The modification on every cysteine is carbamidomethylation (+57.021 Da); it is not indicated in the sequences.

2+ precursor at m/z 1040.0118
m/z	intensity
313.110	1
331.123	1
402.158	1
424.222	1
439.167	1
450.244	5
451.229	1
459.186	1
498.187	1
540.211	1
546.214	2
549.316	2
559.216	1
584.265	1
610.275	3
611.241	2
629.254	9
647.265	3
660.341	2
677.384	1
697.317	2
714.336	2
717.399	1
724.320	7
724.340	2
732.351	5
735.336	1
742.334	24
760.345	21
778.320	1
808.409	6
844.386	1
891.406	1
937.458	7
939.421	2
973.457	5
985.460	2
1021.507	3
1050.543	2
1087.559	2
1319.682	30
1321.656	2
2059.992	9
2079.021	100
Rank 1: ASAGDGSTIPTAIEMQVFQR (99%)
Modified residues: none; Calculated monoisotopic mass: 2078.0103 Da; Intensity explained: 79%; Cleavages seen: 11 of 19; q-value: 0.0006; Source protein: Iron complex outermembrane recepter protein (SAMN05444388_11214, A0A1M5TRN1); Location: 395-414; Protein's organism: Flavobacterium johnsoniae; Residues whose order the peaks leave open: A1-D5, P10-A12, F18-R20
Peak annotations:
2079.021 → prec
1319.682 → y11
742.334 → b9-18
760.345 → b9
629.254 → b8-18
937.458 → y7
808.409 → y6
450.244 → y3
732.351 → a9
647.265 → b8
660.341 → y11^2
1050.543 → y8
546.214 → b7
549.316 → y4
459.186 → b6
331.123 → SAGD internal
677.384 → y5
402.158 → b5

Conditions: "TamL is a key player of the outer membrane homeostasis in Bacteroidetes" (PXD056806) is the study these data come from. The sample comes from Flavobacterium johnsoniae. Conditions of this sample: medium: CYE medium. Peptides were generated by digestion with trypsin. The instrument was timsTOF Pro.